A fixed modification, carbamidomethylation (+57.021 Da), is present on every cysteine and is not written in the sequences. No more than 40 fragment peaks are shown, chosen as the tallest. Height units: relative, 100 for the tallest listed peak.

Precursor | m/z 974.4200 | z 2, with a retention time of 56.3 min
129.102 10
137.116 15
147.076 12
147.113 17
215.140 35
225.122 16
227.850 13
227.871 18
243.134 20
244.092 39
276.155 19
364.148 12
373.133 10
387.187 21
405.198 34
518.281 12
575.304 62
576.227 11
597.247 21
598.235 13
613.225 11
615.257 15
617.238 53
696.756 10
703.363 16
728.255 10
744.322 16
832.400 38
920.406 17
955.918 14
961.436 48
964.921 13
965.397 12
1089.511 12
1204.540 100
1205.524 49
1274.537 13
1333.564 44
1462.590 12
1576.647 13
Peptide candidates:
* ELENEEN[Deamidated]QEEQGLEEK | strong, 95%
Modified residues: deamidation on N7
Error: +1.3 ppm
Backbone bonds with an ion: 14 of 15
Precursor neutral mass: 1946.825 Da
Order not shown by the fragments: E1-L2
Ion assignments:
129.102	y1-H2O
147.113	y1
215.140	a2
225.122	b2-H2O
243.134	b2
244.092	int. EN
276.155	y2
373.133	int. ENE
387.187	y3-H2O
405.198	y3
518.281	y4
575.304	y5
597.247	b5-H2O
598.235	b5-NH3
615.257	b5
703.363	y6
832.400	y7
961.436	y8
965.397	p-H2O^2+
1089.511	y9
1204.540	y10
1333.564	y11
1462.590	y12
1576.647	y13

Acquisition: The sample originates from Homo sapiens. The peptides result from digestion with trypsin. Which fragmentation method? HCD.